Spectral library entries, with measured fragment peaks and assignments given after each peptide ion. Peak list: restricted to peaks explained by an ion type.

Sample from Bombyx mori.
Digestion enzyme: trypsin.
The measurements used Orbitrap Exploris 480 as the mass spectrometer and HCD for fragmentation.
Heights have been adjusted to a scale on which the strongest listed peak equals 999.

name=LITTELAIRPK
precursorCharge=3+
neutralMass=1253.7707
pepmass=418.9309
Peak, m/z, Rel. Int., Ion
1, 147.113, 433, y1+
2, 199.181, 999, a2+
3, 227.176, 178, b2+
4, 513.352, 379, y4+
5, 514.805, 553, y9++
6, 584.388, 856, y5+
7, 697.473, 670, y6+
8, 826.517, 620, y7+
9, 927.564, 173, y8+
Confidence in the match: very strong

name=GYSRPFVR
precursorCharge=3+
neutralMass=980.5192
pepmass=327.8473
Peak, m/z, Rel. Int., Ion
1, 112.087, 37, immonium R-NH3
2, 120.081, 32, immonium F
3, 136.076, 999, immonium Y
4, 158.093, 51, y1-NH3+
5, 175.119, 196, y1+
6, 193.097, 597, a2+
7, 217.134, 26, int PF-CO
8, 221.092, 18, b2+
9, 244.141, 80, int SR
10, 245.127, 28, int PF
11, 257.162, 23, y2-NH3+
12, 259.658, 82, y4++
13, 274.188, 34, y2+
14, 337.710, 28, y5++
15, 372.219, 21, y6-H2O++
16, 381.225, 831, y6++
17, 421.258, 41, y3+
18, 453.752, 23, y7-H2O++
19, 462.757, 48, y7++
20, 488.264, 82, int SRPF
21, 501.283, 32, y4-NH3+
22, 518.309, 345, y4+
Confidence in the match: very strong